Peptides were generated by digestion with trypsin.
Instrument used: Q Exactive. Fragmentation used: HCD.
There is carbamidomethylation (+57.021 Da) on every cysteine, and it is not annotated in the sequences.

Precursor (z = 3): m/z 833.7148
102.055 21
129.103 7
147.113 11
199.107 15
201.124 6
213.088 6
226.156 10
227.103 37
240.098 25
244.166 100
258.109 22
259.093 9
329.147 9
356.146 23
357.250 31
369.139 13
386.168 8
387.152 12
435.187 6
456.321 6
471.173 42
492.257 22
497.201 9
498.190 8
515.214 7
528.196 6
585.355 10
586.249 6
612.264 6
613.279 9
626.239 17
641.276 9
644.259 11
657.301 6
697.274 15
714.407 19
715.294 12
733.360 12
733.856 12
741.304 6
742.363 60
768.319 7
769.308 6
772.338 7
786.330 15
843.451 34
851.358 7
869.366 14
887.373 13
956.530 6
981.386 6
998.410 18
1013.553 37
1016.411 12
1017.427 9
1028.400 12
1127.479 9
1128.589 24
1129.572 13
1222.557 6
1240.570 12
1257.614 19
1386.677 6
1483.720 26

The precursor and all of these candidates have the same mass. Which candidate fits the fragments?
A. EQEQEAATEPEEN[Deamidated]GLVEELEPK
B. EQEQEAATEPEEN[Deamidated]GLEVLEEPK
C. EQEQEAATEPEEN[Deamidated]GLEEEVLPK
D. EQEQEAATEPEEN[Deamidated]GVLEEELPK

The peptide is EQEQEAATEPEEN[Deamidated]GLEEEVLPK (C). The b and y ions that match come to 18 for A, 19 for B, 22 for C and 18 for D.

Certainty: 0.99
Ion assignments:
mz,ion
102.055,a1
129.103,y1-H2O
147.113,y1
199.107,int EP-CO
226.156,y2-H2O
227.103,int EP
240.098,b2-H2O
244.166,y2
258.109,b2
259.093,int EE
329.147,int QEA
356.146,int EPE
357.250,y3
369.139,b3-H2O
386.168,int QEQ
387.152,b3
456.321,y4
471.173,int PEEN[Deamidated]
497.201,b4-H2O
498.190,b4-NH3
515.214,b4
528.196,int PEEN[Deamidated]G
585.355,y5
626.239,b5-H2O
641.276,int PEEN[Deamidated]GL
644.259,b5
697.274,b6-H2O
714.407,y6
715.294,b6
733.360,y13-H2O^2+
733.856,y13-NH3^2+
742.363,y13^2+
768.319,b7-H2O
769.308,b7-NH3
786.330,b7
843.451,y7
869.366,b8-H2O
887.373,b8
956.530,y8
998.410,b9-H2O
1013.553,y9
1016.411,b9
1128.589,y10
1257.614,y11
1386.677,y12
1483.720,y13